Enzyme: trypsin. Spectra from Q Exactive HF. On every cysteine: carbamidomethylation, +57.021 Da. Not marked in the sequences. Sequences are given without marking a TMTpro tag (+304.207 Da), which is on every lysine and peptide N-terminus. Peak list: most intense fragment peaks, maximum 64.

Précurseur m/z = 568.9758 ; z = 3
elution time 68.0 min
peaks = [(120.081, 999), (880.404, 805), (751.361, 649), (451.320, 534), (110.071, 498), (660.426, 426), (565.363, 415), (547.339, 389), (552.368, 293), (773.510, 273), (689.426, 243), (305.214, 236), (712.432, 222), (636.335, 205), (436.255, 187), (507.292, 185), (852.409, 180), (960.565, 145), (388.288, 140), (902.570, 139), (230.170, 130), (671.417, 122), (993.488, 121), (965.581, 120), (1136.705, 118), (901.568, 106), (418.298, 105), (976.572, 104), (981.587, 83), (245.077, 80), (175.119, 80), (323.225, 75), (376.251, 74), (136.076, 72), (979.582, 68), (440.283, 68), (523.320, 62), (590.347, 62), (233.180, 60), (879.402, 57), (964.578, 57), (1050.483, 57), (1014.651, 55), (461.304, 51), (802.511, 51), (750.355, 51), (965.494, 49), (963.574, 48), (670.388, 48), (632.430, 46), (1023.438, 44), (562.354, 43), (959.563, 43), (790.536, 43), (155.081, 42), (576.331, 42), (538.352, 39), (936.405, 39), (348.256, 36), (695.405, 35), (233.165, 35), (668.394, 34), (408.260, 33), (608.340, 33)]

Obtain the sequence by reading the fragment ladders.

The neutral mass is 1703.906 Da for the 3+ precursor at m/z 568.9758.

The y-ion series, read from the C-terminus, with a start of 19.018 (water plus a proton):
y1 451.320: +432.302 = K(+304.21)
y2 565.363: +114.043 = N
y3 712.432: +147.069 = F
The last y ion falls 992.48 short of MH+, which corresponds to an unresolved gap

Beginning at a proton (1.007), read the b ions from the N-terminus:
b1 436.255: +435.248 = M with the terminal +304.21
b2 507.292: +71.037 = A
b3 636.335: +129.043 = E
b4 751.361: +115.026 = D
b5 880.404: +129.043 = E
b6 993.488: +113.084 = L/I
Remaining mass between the last b ion and MH+ - H2O: 693.41 = an unresolved gap

The spectrum matches MAEDELFNK, whose calculated mass is 1703.905 Da. Telling L from I takes more than these masses.

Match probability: 99%
Ion assignments:
451.320 y1
565.363 y2
712.432 y3
436.255 b1
507.292 b2
636.335 b3
751.361 b4
880.404 b5
993.488 b6
695.405 y3-17
408.260 a1
608.340 a3
852.409 a5
965.494 a6
245.077 internal ED
120.081 imm F
305.214 tag ion